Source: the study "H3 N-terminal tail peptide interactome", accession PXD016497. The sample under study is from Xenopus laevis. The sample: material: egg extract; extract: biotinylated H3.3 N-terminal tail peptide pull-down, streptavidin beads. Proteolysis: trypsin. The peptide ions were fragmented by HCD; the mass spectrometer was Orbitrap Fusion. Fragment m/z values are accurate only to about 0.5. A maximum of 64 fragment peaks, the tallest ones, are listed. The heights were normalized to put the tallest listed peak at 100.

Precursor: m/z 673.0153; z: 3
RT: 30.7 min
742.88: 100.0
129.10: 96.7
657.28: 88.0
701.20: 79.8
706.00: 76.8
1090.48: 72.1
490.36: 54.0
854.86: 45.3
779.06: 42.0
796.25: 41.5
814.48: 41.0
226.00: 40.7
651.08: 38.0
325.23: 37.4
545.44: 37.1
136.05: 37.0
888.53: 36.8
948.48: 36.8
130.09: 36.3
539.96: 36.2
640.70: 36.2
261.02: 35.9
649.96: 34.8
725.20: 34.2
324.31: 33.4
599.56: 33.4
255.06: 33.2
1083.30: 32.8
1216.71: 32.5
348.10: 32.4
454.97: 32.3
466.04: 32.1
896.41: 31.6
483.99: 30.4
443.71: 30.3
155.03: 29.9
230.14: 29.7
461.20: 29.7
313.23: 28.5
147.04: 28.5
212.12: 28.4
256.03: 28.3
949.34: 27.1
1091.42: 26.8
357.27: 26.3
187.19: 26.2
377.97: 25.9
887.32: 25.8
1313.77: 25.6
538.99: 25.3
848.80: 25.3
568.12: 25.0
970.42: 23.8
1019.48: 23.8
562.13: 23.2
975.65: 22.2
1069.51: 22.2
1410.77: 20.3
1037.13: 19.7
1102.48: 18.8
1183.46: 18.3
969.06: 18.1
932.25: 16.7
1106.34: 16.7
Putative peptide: QAAAAATQTIAASQNASLSNK 0.90
PTMs: none
Precursor mass error: +0.2 ppm
Explained intensity: 25%
Bonds covered: 9 of 20
Neutral mass: 2016.024 Da
Order taken from the database: Q1-Q8, S13-S17
Ions assigned:
y1	147.04
y2	261.02
y3	348.10
y4	461.20
y9	948.48
y10	1019.48
y11	1090.48
b8++	357.27
b9	814.48
b12	1069.51
b17++	779.06
y1-H2O	129.10
b7-NH3	568.12
y9 13C	949.34
y11 13C	1091.42